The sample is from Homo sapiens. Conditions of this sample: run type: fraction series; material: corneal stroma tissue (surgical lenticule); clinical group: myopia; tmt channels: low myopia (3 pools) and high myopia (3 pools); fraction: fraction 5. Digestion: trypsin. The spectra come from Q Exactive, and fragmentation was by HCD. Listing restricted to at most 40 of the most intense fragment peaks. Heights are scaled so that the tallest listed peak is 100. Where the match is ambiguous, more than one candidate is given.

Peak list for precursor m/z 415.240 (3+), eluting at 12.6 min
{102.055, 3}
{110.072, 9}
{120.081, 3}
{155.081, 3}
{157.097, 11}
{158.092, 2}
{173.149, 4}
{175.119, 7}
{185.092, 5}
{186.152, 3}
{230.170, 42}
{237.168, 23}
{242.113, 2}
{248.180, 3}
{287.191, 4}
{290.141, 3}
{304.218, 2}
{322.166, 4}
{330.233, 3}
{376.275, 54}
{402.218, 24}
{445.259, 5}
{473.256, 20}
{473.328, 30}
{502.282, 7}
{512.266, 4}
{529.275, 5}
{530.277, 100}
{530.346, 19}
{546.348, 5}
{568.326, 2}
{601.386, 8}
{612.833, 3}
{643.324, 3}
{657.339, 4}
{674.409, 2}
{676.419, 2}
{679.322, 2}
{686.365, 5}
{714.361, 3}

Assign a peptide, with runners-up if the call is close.
1) [TMT6plex]-GDAGP[Oxidation]AGPK[TMT6plex], 90%

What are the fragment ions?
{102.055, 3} none
{110.072, 9} none
{120.081, 3} none
{155.081, 3} GP internal
{157.097, 11} P[Oxidation]A-CO internal
{158.092, 2} none
{173.149, 4} none
{175.119, 7} none
{185.092, 5} P[Oxidation]A internal
{186.152, 3} none
{230.170, 42} whole tag
{237.168, 23} y2++
{242.113, 2} AGP[Oxidation] internal
{248.180, 3} none
{287.191, 4} b1+
{290.141, 3} none
{304.218, 2} none
{322.166, 4} none
{330.233, 3} none
{376.275, 54} y1+
{402.218, 24} b2+
{445.259, 5} a3+
{473.256, 20} b3+
{473.328, 30} y2+
{502.282, 7} a4+
{512.266, 4} b4-H2O+
{529.275, 5} none
{530.277, 100} b4+
{530.346, 19} y3+
{546.348, 5} none
{568.326, 2} none
{601.386, 8} y4+
{612.833, 3} none
{643.324, 3} b5+
{657.339, 4} none
{674.409, 2} none
{676.419, 2} none
{679.322, 2} none
{686.365, 5} a6+
{714.361, 3} b6+

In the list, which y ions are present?
y1, y2, y3 and y4.

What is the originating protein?
Collagen alpha-1(I) chain (COL1A1, P02452), residues 278 to 286.

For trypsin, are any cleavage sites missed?
It has none.